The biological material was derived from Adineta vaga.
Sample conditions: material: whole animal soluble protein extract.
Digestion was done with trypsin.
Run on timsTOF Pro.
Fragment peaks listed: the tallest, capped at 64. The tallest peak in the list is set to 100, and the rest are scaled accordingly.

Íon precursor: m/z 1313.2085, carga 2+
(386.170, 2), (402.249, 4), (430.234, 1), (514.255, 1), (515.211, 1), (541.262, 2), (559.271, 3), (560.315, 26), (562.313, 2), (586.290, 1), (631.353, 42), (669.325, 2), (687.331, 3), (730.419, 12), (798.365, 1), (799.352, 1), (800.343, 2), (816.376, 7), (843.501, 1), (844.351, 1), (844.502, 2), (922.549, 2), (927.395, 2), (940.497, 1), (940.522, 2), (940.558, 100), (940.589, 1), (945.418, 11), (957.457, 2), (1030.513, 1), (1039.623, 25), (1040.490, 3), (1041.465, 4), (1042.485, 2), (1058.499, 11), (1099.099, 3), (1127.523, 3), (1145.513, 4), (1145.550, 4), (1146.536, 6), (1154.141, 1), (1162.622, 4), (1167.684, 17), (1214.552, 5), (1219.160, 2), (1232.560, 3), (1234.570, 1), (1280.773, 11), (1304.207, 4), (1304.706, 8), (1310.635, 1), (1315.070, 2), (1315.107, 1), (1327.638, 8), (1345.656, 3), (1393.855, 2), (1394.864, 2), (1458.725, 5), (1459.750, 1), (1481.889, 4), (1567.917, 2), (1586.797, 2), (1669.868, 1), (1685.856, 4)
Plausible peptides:
1. TSIQEQEELSSLLQVPIVAGTINR: 99%
Modified residues: none
Theoretical neutral mass: 2624.4021 Da
Explained intensity: 89%
Backbone bonds with an ion: 19 of 23
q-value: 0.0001
Protein: Eukaryotic translation initiation factor 6 (EIF6, A0A815IM56)
Precursor neutral mass: 2624.402 Da
Residues the ladder does not order: T1-S2, G20-T21, I22-R24
Assigned peaks:
402.249 y3 +INR
560.315 y5 +GT
631.353 y6 +A
730.419 y7 +V
843.501 y8 +I
940.558 y9 +P
1039.623 y10 +V
1167.684 y11 +Q
1280.773 y12 +L
1393.855 y13 +L
1567.917 y15 +SS
1162.622 y21^2
1219.160 y22^2 +I
430.234 b4
559.271 b5 +E
687.331 b6 +Q
816.376 b7 +E
945.418 b8 +E
1058.499 b9 +L
1145.550 b10 +S
1232.560 b11 +S
1345.656 b12 +L
1458.725 b13 +L
1586.797 b14 +Q
1685.856 b15 +V
922.549 y9-H2O
541.262 b5-H2O
669.325 b6-H2O
798.365 b7-H2O
799.352 b7-NH3
927.395 b8-H2O
1040.490 b9-H2O
1041.465 b9-NH3
1127.523 b10-H2O
1214.552 b11-H2O
1327.638 b12-H2O
1304.207 precursor-H2O^2
1304.706 precursor-NH3^2
386.170 int(QEQ)
515.211 int(QEQE)
1394.864 y13 13C